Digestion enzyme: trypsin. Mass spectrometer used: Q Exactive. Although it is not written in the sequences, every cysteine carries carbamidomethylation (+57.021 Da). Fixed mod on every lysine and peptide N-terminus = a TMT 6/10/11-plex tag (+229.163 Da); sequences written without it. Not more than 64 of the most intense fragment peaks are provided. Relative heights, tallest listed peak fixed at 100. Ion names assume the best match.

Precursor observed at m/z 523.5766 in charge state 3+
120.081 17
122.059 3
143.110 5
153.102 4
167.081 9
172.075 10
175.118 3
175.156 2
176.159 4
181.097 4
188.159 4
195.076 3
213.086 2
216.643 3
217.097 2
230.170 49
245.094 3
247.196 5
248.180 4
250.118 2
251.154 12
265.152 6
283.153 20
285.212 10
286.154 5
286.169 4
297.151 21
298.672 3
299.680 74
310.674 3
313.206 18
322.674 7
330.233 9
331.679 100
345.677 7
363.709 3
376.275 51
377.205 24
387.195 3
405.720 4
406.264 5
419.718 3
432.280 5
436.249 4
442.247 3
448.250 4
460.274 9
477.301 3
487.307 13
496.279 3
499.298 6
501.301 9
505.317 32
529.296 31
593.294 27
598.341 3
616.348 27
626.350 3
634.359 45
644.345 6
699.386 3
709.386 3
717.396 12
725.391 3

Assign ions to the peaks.
120.08  immonium F
230.17  intact tag
376.28  y1
377.21  b1
460.27  b2-CH4SO
487.31  y2-H2O
496.28  a2
505.32  y2
593.29  b3-H3PO4
616.35  y3-H2O
634.36  y3
717.40  y4-CH4SO

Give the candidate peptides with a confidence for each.
  M[Oxidation]FS[Phospho]PM[Oxidation]EEK | 99%

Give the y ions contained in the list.
y1, y2 and y3.

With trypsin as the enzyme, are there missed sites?
No, none.

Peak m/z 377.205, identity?
Peak at m/z 377.205, assigned b1: the first residue (M), charge 1+.

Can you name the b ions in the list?
b1.